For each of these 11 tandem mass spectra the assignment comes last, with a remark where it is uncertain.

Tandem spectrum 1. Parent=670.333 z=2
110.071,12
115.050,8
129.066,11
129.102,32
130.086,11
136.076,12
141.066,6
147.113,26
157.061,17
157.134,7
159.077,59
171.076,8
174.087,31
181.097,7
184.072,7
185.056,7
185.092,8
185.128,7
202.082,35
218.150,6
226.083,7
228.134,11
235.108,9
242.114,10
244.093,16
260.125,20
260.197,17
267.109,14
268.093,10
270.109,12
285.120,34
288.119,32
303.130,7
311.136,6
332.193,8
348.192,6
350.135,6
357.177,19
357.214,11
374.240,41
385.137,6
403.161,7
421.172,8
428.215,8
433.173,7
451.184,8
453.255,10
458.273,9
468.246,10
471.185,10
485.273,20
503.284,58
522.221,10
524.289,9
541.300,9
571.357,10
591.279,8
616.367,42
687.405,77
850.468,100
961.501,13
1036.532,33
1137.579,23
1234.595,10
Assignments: no assignments
Top hit: no confident match

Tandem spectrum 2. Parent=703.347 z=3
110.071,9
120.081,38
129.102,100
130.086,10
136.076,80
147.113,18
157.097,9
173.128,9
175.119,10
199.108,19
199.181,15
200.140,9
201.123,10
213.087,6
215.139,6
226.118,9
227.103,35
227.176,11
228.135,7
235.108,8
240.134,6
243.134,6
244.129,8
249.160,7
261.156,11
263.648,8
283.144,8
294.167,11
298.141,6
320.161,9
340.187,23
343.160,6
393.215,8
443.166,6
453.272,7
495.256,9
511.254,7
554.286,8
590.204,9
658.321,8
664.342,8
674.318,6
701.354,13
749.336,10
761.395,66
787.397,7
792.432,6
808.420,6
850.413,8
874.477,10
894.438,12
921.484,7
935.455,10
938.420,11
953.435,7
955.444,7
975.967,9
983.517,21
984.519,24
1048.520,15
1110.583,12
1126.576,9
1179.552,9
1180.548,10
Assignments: no assignments
Top hit: unidentified

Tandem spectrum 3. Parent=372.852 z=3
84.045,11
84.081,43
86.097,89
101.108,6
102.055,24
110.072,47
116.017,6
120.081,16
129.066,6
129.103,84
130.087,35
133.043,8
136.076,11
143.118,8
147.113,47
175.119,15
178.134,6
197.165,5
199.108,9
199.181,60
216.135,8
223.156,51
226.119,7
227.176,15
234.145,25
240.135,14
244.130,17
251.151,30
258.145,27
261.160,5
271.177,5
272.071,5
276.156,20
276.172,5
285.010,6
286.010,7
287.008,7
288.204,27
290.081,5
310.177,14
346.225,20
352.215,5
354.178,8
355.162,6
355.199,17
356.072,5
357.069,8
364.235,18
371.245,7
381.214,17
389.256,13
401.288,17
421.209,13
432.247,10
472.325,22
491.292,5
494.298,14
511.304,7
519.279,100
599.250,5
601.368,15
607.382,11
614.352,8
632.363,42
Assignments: no assignments
Top hit: no confident match

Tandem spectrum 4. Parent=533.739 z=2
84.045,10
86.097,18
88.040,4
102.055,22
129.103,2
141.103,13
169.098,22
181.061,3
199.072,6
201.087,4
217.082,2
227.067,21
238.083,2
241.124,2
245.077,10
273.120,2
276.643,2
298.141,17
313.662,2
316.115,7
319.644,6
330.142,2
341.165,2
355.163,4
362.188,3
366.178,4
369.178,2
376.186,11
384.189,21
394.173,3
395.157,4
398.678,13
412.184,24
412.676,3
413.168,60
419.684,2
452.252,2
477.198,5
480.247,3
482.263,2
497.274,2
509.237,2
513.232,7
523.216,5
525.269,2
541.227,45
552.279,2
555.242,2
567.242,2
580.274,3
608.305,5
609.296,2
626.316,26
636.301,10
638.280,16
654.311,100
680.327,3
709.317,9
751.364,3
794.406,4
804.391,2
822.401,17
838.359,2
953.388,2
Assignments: no assignments
Top hit: unidentified

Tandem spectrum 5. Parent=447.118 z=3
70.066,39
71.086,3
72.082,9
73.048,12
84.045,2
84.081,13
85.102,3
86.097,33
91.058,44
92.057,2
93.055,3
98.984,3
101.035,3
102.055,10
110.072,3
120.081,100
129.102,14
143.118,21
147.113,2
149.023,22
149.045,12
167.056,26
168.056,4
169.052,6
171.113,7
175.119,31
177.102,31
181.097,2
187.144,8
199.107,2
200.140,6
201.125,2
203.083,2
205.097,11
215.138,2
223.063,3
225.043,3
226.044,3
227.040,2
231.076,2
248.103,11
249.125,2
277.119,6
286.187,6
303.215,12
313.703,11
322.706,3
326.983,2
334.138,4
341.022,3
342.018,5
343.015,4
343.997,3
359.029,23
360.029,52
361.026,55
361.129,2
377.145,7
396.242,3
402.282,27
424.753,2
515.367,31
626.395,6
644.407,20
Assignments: no assignments
Top hit: no reliable match

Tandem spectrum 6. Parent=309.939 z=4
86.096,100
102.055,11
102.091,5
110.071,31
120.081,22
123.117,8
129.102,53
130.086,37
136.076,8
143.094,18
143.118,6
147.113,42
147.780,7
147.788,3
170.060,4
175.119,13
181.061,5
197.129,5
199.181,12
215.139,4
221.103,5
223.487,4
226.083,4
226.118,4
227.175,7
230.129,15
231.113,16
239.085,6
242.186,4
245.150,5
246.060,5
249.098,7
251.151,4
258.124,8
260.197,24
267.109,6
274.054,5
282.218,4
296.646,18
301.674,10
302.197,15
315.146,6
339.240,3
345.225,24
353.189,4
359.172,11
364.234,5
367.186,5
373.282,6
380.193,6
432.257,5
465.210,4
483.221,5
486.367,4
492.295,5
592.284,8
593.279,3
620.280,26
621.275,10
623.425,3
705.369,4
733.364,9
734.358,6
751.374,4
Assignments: no assignments
Top hit: no confident match

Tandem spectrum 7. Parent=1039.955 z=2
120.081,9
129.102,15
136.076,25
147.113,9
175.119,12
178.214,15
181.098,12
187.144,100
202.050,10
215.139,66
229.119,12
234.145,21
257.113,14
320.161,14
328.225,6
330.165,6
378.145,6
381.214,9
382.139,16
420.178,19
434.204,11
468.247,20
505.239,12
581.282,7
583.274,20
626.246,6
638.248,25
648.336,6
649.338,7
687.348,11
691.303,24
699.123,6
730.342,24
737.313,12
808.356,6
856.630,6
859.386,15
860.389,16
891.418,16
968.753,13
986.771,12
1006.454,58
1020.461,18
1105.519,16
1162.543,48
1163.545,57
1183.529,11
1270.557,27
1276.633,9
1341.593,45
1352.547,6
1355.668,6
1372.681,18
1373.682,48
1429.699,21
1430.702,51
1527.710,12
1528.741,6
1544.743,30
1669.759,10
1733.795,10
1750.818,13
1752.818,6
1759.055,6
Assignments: no assignments
Top hit: no confident match

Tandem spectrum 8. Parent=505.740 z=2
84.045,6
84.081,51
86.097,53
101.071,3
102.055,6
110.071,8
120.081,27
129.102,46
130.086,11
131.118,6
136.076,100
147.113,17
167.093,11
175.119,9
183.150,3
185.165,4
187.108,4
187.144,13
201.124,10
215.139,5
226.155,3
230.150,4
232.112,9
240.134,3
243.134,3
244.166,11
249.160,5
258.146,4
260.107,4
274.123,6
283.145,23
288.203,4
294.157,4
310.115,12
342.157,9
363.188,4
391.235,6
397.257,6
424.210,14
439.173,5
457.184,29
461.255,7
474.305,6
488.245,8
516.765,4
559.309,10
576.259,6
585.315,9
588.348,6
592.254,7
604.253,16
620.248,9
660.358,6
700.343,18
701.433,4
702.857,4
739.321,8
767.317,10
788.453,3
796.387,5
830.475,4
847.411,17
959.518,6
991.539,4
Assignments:
y1: 175.119
y4: 620.248
y6: 847.411
y6^2: 424.210
b3: 391.235
imm(K-NH3): 84.081
imm(Y): 136.076
Top hit: YKVY[Phospho]TTR (probable)
Mods: phosphorylation on Y4
Cleavages seen: 3 of 6

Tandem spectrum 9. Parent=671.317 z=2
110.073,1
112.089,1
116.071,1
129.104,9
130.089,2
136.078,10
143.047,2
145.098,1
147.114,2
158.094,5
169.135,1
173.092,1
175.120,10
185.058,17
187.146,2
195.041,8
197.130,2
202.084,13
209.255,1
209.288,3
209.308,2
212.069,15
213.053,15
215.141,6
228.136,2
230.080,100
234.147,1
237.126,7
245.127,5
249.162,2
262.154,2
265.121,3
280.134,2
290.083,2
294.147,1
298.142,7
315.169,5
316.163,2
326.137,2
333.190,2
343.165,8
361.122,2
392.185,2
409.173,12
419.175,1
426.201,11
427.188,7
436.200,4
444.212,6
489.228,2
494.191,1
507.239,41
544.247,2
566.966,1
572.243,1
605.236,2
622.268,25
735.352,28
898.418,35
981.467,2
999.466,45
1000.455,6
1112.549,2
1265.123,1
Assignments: no assignments
Top hit: no peptide assigned

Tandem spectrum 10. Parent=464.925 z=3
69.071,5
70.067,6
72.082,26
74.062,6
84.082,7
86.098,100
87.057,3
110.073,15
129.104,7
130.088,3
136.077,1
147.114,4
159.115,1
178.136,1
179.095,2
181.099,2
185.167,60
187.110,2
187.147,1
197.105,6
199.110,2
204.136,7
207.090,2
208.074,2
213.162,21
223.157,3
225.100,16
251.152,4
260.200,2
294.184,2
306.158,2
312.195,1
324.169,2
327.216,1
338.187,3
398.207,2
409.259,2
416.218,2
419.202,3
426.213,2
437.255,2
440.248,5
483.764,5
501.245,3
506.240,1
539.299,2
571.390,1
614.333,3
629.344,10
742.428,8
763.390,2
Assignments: no assignments
Top hit: unidentified

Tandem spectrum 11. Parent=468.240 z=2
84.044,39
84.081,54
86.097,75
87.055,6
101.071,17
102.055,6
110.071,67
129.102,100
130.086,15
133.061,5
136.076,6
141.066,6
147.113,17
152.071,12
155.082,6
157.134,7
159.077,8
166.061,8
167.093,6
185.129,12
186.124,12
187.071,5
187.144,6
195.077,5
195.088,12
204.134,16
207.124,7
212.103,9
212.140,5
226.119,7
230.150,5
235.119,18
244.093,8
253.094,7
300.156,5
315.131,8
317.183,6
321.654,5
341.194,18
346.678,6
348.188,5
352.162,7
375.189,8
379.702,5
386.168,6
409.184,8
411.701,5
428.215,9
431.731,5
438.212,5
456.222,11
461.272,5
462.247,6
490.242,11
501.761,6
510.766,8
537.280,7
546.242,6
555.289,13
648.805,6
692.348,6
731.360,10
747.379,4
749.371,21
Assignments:
y1: 147.113
y3: 456.222
y4: 555.289
y5: 692.348
y5^2: 346.678
y1-H2O: 129.102
y1-NH3: 130.086
y2-H3PO4: 230.150
y3-H2O: 438.212
y4-H2O: 537.280
b2-H2O: 226.119
b4-H2O: 462.247
internal DHV: 352.162
internal VKT[Phospho]: 409.184
internal HVKT[Phospho]: 546.242
imm(K-NH3): 84.081
imm(H): 110.071
Top hit: KDHVKT[Phospho]K (confident)
Mods: phosphorylation on T6
Cleavages seen: 4 of 6

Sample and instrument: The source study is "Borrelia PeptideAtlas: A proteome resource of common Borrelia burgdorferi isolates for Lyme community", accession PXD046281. Biological source: Borreliella burgdorferi. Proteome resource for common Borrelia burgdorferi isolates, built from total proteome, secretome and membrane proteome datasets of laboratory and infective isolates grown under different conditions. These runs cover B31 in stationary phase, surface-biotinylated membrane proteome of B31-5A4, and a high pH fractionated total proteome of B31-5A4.